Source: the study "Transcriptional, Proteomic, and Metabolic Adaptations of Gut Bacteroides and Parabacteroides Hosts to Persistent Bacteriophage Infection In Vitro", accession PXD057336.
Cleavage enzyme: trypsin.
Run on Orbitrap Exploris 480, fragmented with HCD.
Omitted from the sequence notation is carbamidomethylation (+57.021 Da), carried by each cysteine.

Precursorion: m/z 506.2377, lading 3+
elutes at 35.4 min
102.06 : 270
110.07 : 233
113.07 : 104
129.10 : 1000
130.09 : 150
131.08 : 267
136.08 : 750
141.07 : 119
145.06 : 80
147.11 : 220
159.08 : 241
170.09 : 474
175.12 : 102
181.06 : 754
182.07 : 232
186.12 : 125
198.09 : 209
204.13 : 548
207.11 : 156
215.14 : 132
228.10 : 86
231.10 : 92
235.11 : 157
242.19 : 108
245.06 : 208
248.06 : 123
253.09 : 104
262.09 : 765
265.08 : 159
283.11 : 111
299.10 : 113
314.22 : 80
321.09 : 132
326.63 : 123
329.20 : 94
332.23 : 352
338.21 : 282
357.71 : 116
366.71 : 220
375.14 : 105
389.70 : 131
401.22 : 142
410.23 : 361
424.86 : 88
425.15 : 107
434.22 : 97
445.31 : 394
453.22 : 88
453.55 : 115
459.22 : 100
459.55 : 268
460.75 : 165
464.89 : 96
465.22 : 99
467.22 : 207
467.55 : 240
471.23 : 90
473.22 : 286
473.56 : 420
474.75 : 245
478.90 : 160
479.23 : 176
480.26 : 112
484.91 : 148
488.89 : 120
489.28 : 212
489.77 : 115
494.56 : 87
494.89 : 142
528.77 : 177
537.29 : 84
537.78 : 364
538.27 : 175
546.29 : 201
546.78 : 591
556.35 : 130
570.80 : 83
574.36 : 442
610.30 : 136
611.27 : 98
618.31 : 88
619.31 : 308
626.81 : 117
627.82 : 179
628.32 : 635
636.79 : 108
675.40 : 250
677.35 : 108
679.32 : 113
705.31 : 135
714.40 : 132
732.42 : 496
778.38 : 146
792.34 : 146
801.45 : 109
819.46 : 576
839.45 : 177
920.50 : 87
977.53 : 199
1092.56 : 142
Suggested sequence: NM(ox)YN(deam)GTSGTELKGK
Match confidence: 0.95
Modified residues: oxidation on M2 and deamidation on N4; Error: +2.5 ppm; Matched intensity: 56%; Measured neutral mass: 1515.691 Da; Residues the ladder does not order: N1-M2
Matched peaks:
102.06: imm E
129.10: y1-H2O
130.09: y1-NH3
131.08: int GT-CO
136.08: imm Y
141.07: int GT-H2O
145.06: int SG
147.11: y1
159.08: int GT
186.12: y2-H2O
198.09: b2-CH4SO
204.13: y2
231.10: int TE
242.19: int LK
245.06: b2-NH3
262.09: b2
314.22: y3-H2O
329.20: y6-H2O++
332.23: y3
338.21: y6++
357.71: y7-H2O++
366.71: y7++
401.22: y8-H2O++
410.23: y8++
425.15: b3
445.31: y4
460.75: y9++
480.26: y10-H2O++
537.78: y11-H2O++
546.78: y11++
556.35: y5-H2O
574.36: y5
619.31: y12-H2O++
628.32: y12++
675.40: y6
732.42: y7
801.45: y8-H2O
819.46: y8
920.50: y9
977.53: y10
1092.56: y11